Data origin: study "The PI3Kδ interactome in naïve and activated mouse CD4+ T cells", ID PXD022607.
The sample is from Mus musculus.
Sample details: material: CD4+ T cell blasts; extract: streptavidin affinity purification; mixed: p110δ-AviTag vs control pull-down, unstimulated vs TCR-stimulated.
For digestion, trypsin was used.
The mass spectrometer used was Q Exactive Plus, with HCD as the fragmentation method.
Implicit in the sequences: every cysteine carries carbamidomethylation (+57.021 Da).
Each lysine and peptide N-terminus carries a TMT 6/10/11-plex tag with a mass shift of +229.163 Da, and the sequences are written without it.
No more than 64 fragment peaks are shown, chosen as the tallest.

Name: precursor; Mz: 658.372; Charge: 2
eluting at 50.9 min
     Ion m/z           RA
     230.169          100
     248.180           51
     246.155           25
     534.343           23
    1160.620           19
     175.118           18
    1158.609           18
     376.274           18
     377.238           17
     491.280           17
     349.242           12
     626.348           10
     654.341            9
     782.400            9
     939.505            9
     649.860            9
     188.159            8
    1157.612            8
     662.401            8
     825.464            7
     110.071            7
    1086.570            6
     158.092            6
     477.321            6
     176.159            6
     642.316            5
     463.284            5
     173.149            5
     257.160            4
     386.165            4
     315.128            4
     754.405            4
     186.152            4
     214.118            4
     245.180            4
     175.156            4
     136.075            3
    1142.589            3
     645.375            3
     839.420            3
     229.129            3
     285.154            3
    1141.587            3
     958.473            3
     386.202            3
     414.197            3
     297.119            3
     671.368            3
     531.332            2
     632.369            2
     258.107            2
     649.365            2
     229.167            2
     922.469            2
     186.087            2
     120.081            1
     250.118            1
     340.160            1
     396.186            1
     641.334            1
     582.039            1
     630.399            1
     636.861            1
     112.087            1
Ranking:
1. FNYQGTK (confidence 0.99)
Share of listed intensity explained: 52%
What each peak is: [(376.274, "y_1"), (477.321, "y_2"), (534.343, "y_3"), (662.401, "y_4"), (825.464, "y_5"), (939.505, "y_6"), (377.238, "b_1"), (491.280, "b_2"), (654.341, "b_3"), (782.400, "b_4"), (839.420, "b_5"), (645.375, "y_4-NH3"), (349.242, "a_1"), (463.284, "a_2"), (626.348, "a_3"), (754.405, "a_4"), (649.365, "parent-H2O²⁺"), (649.860, "parent-NH3²⁺"), (120.081, "F immonium"), (136.075, "Y immonium"), (230.169, "whole tag")]